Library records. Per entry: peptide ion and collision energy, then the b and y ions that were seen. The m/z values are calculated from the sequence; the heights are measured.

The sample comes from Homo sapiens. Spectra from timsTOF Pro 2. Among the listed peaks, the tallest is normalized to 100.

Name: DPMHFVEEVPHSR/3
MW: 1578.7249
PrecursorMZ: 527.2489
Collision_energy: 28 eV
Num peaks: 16
364.165 68 b6++
399.210 35 y3
428.687 51 b7++
481.186 24 b4
493.208 39 b8++
496.263 29 y4
595.331 54 y5
618.810 100 y10++
628.255 31 b5
684.330 29 y11++
724.374 45 y6
727.323 41 b6
856.366 35 b7
985.408 81 b8
1084.477 29 b9
1099.553 27 y9

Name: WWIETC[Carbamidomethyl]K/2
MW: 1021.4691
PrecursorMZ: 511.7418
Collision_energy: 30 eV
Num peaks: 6
307.143 51 y2
408.191 55 y3
537.234 56 y4
650.318 100 y5
836.397 75 y6
876.371 37 b6

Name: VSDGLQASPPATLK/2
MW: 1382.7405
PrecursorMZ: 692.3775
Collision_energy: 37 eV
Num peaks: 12
359.156 58 b4
361.245 41 y3
472.240 60 b5
529.334 31 y5
600.299 44 b6
626.387 84 y6
671.336 23 b7
713.419 6 y7
784.456 100 y8
912.515 39 y9
1025.599 56 y10
1197.647 35 y12

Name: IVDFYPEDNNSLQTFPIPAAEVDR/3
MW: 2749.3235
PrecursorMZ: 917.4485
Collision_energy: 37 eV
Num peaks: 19
328.187 42 b3
475.255 19 b4
484.264 56 y9++
557.798 55 y10++
589.294 43 y5
608.322 60 y11++
638.318 63 b5
660.331 65 y6
672.351 54 y12++
728.893 36 y13++
757.384 46 y7
829.431 28 y15++
870.468 45 y8
967.521 100 y9
1057.013 31 y19++
1114.589 33 y10
1207.527 31 b10
1215.637 25 y11
1343.695 32 y12

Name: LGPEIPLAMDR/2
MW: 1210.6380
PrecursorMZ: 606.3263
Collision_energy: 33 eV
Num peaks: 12
397.208 11 b4
421.186 7 y3
492.223 17 y4
510.292 4 b5
605.308 12 y5
607.345 5 b6
702.360 100 y6
791.466 5 b8
815.444 22 y7
944.487 9 y8
1041.540 9 y9
1098.561 5 y10